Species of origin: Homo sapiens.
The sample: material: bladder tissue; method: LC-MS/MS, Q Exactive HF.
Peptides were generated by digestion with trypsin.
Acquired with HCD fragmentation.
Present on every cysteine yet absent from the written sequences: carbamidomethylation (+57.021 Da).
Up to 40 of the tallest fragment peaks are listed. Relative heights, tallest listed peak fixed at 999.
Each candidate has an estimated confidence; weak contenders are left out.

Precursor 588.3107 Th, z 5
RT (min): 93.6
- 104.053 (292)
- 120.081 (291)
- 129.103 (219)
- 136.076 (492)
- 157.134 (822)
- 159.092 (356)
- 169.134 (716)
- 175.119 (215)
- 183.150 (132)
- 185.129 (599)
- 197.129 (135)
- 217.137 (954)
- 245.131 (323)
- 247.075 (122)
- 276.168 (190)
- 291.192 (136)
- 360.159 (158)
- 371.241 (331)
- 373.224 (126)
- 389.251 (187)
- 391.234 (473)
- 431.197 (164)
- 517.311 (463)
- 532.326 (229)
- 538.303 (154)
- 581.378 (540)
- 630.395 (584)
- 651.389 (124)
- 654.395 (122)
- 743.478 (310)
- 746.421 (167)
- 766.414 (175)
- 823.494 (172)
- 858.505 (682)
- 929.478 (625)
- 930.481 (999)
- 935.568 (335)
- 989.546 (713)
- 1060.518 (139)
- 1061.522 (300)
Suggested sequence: MAVDQDWPSVYPVAAPFKPSAVPLPVR, 90%
Chemical formula: C138H209N33O36S; Precursor error: -3.0 ppm; Matched intensity: 24%; Backbone bonds with an ion: 6 of 26; Source protein: Small ribosomal subunit protein mS35 (MRPS35, P82673); Organism: Homo sapiens; Precursor neutral mass: 2936.517 Da; Order not shown by the fragments: M1-Y11, P12-A15, P16-K18, P19-V22, P23-L24, P25-V26
Peak assignments:
- 104.053 (292) immonium M
- 120.081 (291) immonium F
- 129.103 (219) unknown
- 136.076 (492) immonium Y
- 157.134 (822) unknown
- 159.092 (356) immonium W
- 169.134 (716) unknown
- 175.119 (215) y1
- 183.150 (132) unknown
- 185.129 (599) unknown
- 197.129 (135) unknown
- 217.137 (954) unknown
- 245.131 (323) unknown
- 247.075 (122) unknown
- 276.168 (190) unknown
- 291.192 (136) y5 2+
- 360.159 (158) unknown
- 371.241 (331) y3
- 373.224 (126) int. PFK
- 389.251 (187) unknown
- 391.234 (473) unknown
- 431.197 (164) unknown
- 517.311 (463) unknown
- 532.326 (229) unknown
- 538.303 (154) unknown
- 581.378 (540) y5
- 630.395 (584) unknown
- 651.389 (124) unknown
- 654.395 (122) y12 2+
- 743.478 (310) unknown
- 746.421 (167) unknown
- 766.414 (175) unknown
- 823.494 (172) y16 2+
- 858.505 (682) unknown
- 929.478 (625) unknown
- 930.481 (999) unknown
- 935.568 (335) y9
- 989.546 (713) unknown
- 1060.518 (139) unknown
- 1061.522 (300) unknown